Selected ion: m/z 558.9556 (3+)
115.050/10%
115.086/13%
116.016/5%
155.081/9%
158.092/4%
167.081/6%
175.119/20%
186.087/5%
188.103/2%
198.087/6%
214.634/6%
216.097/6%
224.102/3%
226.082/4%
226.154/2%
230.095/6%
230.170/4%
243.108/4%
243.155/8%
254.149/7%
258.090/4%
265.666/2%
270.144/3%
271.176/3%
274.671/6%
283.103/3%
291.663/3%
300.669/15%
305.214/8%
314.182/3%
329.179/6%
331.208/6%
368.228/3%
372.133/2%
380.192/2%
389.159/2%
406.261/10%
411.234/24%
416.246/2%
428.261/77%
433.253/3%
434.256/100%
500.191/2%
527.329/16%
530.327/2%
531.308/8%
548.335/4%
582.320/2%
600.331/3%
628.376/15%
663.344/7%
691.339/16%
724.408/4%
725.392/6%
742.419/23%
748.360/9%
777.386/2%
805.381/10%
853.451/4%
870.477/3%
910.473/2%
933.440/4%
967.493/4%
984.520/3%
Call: [TMTpro]-EPC[Carbamidomethyl]GGQNTVPGVR
Confidence: very strong, 99%
Chemical formula: C63[13C]7H116N20[15N]2O23S | Theoretical neutral mass: 1673.8480 Da | Mass error: -1.8 ppm | Intensity explained: 80% | Neutral mass: 1673.845 Da | Residues whose order the peaks leave open: G11-V12
Peak assignments:
115.050: int. GG
155.081: int. PG
158.092: y1-NH3
175.119: y1
186.087: int. GQ
188.103: int. NT-CO
198.087: int. NT-H2O
214.634: y4(2+)
216.097: int. NT
230.095: int. PC[Carbamidomethyl]-CO
243.108: int. QN
254.149: int. VPG
258.090: int. PC[Carbamidomethyl]
305.214: whole tag
314.182: y3-NH3
331.208: y3
372.133: int. PC[Carbamidomethyl]GG
406.261: a1
411.234: y4-NH3
428.261: y4
434.256: b1
500.191: int. PC[Carbamidomethyl]GGQ
527.329: y5
531.308: b2
628.376: y6
663.344: a3
691.339: b3
724.408: y7-H2O
725.392: y7-NH3
742.419: y7
748.360: b4
777.386: a5
805.381: b5
853.451: y8-NH3
870.477: y8
910.473: y9-NH3
933.440: b6
967.493: y10-NH3
984.520: y10

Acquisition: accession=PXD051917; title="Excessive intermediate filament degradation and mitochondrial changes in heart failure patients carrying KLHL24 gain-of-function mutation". The specimen is from Homo sapiens. The proteins were cleaved with trypsin. Mass spectrometer Orbitrap Exploris 480, fragmentation HCD.